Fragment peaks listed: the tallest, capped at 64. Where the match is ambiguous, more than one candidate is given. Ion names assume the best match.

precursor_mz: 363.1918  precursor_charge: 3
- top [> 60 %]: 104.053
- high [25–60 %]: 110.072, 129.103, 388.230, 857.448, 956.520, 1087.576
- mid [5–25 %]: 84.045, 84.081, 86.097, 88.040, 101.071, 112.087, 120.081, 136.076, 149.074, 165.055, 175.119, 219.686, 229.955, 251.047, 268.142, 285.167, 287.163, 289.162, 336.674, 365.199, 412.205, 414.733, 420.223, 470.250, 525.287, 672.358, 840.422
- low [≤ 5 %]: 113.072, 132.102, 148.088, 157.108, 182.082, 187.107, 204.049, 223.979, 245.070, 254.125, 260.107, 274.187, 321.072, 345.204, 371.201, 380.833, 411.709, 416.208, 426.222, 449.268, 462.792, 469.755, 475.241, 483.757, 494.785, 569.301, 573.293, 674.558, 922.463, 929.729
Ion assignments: 274.187 y2 +RV, 388.230 y3 +N, 525.287 y4 +H, 672.358 y5 +F, 414.733 y6²⁺ +R, 956.520 y7 +Q, 260.107 b2 +MQ, 416.208 b3 +R, 371.201 y3-NH3, 470.250 y7-NH3²⁺, 285.167 int. QR, 84.045 imm Q-NH3, 101.071 imm Q, 104.053 imm M, 110.072 imm H, 112.087 imm R-NH3, 120.081 imm F
ID: MQRFHNRV (prob. 0.99)
Mods: none; Matched intensity: 46%; Bond coverage: 6 of 7; From protein: Pre-mRNA-processing-splicing factor 8 (PRPF8, Q6P2Q9)

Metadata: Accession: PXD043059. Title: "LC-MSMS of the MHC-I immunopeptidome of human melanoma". The analysed material came from Homo sapiens. No digest: the peptides were measured without adding a protease. The instrument in this experiment was orbitrap.